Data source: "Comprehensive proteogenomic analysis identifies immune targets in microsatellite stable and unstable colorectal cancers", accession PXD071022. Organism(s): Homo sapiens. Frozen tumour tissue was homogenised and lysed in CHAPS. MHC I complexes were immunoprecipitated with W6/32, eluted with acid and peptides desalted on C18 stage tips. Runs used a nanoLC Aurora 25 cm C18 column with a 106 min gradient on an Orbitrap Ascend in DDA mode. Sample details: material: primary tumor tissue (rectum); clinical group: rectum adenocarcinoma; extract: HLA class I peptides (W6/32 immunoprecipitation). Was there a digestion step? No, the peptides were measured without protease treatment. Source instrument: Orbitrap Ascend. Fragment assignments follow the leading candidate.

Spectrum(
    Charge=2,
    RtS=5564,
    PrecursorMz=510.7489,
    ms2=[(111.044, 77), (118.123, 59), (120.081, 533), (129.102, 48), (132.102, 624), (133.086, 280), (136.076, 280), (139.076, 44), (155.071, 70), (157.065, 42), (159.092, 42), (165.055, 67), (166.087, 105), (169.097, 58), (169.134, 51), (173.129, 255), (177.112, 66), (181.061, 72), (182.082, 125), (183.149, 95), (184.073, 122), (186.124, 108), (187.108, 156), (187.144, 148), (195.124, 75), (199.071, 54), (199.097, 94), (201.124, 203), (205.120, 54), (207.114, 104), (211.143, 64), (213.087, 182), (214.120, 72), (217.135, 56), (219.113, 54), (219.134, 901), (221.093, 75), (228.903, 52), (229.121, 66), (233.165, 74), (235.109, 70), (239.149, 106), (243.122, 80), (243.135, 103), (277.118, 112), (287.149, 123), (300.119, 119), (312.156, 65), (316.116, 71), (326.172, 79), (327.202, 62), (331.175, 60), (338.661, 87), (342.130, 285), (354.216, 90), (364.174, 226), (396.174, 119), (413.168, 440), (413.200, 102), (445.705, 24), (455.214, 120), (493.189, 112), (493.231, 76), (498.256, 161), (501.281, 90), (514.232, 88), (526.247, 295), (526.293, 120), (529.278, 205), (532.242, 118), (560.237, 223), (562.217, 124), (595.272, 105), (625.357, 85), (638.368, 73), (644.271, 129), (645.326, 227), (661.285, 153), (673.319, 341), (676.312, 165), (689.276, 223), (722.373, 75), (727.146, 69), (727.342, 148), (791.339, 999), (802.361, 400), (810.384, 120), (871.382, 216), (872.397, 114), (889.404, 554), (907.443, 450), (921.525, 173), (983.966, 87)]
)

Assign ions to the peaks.
132.10 = y1, 219.13 = y2, 211.14 = b2, 326.17 = b3, 455.21 = b4, 526.25 = b5, 673.32 = b6, 802.36 = b7, 201.12 = y2-18, 871.38 = b8-18, 183.15 = a2, 498.26 = a5, 645.33 = a6, 316.12 = int(DEA), 342.13 = int(PDE), 413.17 = int(PDEA), 560.24 = int(PDEAF), 689.28 = int(PDEAFE), 120.08 = imm F

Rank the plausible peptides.
LPDEAFESL (99%)

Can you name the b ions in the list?
b2, b3, b4, b5, b6 and b7.